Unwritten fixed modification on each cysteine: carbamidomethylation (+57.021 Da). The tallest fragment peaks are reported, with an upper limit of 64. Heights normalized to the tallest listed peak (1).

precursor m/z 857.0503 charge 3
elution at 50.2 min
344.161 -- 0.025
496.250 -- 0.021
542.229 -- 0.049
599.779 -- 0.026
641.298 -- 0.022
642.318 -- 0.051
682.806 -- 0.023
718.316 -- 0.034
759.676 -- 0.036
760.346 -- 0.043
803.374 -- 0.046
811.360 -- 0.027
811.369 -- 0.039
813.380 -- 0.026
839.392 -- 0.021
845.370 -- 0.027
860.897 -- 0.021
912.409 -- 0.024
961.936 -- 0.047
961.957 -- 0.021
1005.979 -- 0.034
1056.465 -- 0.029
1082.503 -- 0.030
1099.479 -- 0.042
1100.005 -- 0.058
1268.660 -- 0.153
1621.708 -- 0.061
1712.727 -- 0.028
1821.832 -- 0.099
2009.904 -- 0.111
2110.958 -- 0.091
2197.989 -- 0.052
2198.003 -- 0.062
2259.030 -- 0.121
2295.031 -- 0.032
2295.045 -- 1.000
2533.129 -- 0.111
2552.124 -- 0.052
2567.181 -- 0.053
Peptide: (-17.03)-QYPSTSTTVEGHTDSVGTDAYNQK [strong]
Modified residues: cyclisation to pyroglutamate on the N-terminus
Chemical formula: C108H161N29O44
Precursor error: +1.5 ppm
Matched intensity: 27%
Bonds covered: 11 of 23
Neutral mass: 2568.129 Da
Stretches of unproven order: Q1-Y2, E10-G11, H12-D14, S15-G17, T18-K24
Ion assignments:
344.161 -- 0.025 "a3+"
496.250 -- 0.021 "n/a"
542.229 -- 0.049 "b5-H2O+"
599.779 -- 0.026 "n/a"
641.298 -- 0.022 "n/a"
642.318 -- 0.051 "n/a"
682.806 -- 0.023 "n/a"
718.316 -- 0.034 "y13++"
759.676 -- 0.036 "n/a"
760.346 -- 0.043 "n/a"
803.374 -- 0.046 "n/a"
811.360 -- 0.027 "y15++"
811.369 -- 0.039 "n/a"
813.380 -- 0.026 "n/a"
839.392 -- 0.021 "y7+"
845.370 -- 0.027 "n/a"
860.897 -- 0.021 "y16++"
912.409 -- 0.024 "n/a"
961.936 -- 0.047 "y18++"
961.957 -- 0.021 "n/a"
1005.979 -- 0.034 "n/a"
1056.465 -- 0.029 "n/a"
1082.503 -- 0.030 "y10+"
1099.479 -- 0.042 "y21++"
1100.005 -- 0.058 "n/a"
1268.660 -- 0.153 "n/a"
1621.708 -- 0.061 "y15+"
1712.727 -- 0.028 "b17-H2O+"
1821.832 -- 0.099 "y17+"
2009.904 -- 0.111 "y19+"
2110.958 -- 0.091 "y20+"
2197.989 -- 0.052 "y21+"
2198.003 -- 0.062 "n/a"
2259.030 -- 0.121 "n/a"
2295.031 -- 0.032 "y22+"
2295.045 -- 1.000 "n/a"
2533.129 -- 0.111 "n/a"
2552.124 -- 0.052 "n/a"
2567.181 -- 0.053 "n/a"

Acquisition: Digestion of the proteins employed trypsin. The instrument used was timsTOF HT.